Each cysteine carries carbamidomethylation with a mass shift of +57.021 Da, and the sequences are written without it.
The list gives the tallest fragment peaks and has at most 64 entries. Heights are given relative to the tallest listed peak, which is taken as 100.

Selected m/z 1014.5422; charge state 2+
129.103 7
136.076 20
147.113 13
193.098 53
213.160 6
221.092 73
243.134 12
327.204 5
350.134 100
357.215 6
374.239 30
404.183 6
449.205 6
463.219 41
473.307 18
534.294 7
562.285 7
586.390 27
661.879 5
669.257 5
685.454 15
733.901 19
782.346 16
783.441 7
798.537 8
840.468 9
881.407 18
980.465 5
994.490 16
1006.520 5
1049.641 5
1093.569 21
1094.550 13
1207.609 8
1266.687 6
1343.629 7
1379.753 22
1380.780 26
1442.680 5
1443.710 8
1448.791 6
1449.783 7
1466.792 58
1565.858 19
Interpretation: GYELVSGGTDNHLVLVNLK
How sure: 99%
Modified residues: none
Calculated monoisotopic mass: 2027.0688 Da
Mass error: +0.5 ppm
Share of listed intensity explained: 79%
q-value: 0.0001
Stretches of unproven order: G1-Y2, G8-D10, N11-H12, N17-L18
Peak labels: y1 147.113; y3 374.239; y4 473.307; y5 586.390; y6 685.454; y7 798.537; y9 1049.641; y12++ 661.879; y13 1379.753; y14 1466.792; y14++ 733.901; y15 1565.858; y15++ 783.441; b2 221.092; b3 350.134; b4 463.219; b5 562.285; b13 1343.629; b14 1442.680; y1-H2O 129.103; y3-NH3 357.215; y14-H2O 1448.791; y14-NH3 1449.783; a2 193.098; a5 534.294; int LV 213.160; int EL 243.134; int LVN 327.204; Imm-Y 136.076

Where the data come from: The peptides come from proteins digested with trypsin. The mass spectrometer was Q Exactive.